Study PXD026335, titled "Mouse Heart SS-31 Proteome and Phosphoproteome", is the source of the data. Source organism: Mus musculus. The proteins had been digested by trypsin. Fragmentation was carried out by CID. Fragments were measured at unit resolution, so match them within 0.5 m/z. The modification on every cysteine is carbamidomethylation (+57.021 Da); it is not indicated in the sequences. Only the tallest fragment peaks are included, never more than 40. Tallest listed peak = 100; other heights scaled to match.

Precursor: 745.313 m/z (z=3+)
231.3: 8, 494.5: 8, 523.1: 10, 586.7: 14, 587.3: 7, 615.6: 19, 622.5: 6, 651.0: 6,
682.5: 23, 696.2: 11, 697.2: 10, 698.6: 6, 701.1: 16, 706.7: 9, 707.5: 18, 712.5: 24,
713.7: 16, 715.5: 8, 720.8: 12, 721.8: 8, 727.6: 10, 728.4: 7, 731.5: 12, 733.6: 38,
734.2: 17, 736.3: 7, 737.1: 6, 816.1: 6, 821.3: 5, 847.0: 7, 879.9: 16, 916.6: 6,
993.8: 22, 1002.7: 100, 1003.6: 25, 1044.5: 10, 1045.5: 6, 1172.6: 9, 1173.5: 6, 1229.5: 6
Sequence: VDGSNLEGGSQQGPST[+79.9663]PPNTPD
Reliability: likely
Close rivals: VDGSNLEGGSQQGPSTPPNT[+79.9663]PD - long shot
Protein match: Myozenin-2 (Myoz2, Q9JJW5) | Position in protein: 92-113 | Taxon: Mus musculus | Neutral mass: 2232.917 Da
Assigned peaks under the best match: y2 231.3 | y7 821.3 | b7 715.5 | b10 916.6 | b11++ 523.1 | b12 1172.6 | b13 1229.5 | b13++ 615.6 | b15++ 707.5 | b20++ 1002.7 | y6-H2O 622.5 | y12-H2O++ 651.0 | y16-H2O++ 816.1 | b20-H2O++ 993.8 | b11 or y10-H2O 1044.5 | b12 iso1 1173.5